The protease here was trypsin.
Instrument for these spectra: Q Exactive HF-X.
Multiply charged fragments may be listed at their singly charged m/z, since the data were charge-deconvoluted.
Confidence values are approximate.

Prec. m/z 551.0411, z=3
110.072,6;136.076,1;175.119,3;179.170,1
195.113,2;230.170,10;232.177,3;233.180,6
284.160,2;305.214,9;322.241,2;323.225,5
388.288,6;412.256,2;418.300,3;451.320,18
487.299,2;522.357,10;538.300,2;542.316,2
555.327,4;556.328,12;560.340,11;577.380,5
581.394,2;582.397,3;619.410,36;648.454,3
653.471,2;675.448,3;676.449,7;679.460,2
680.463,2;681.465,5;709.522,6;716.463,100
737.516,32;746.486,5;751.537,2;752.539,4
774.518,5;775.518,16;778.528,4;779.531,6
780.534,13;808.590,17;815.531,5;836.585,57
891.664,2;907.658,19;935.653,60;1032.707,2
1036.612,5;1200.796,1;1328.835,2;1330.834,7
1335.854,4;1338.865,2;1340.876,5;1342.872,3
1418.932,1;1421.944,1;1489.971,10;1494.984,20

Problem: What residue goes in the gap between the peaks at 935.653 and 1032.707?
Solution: The match is proline (P): gap 97.054, residue mass 97.053.

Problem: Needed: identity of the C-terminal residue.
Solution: Lysine, K.

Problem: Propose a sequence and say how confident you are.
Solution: (+304.21)-K(+304.21)VVPPAK(+304.21), probability 99%

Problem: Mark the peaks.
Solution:
451.32	y1 +K(+304.21)
522.36	y2 +A
619.41	y3 +P
716.46	y4 +P
815.53	y5 +V
737.52	b1 +(+304.21)-K(+304.21)
836.59	b2 +V
935.65	b3 +V
1032.71	b4 +P
1200.80	b6 +PA
709.52	a1
808.59	a2
907.66	a3
195.11	int PP
305.21	tag ion

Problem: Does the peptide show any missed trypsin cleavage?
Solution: Cleavage did not occur after K1; the total is 1.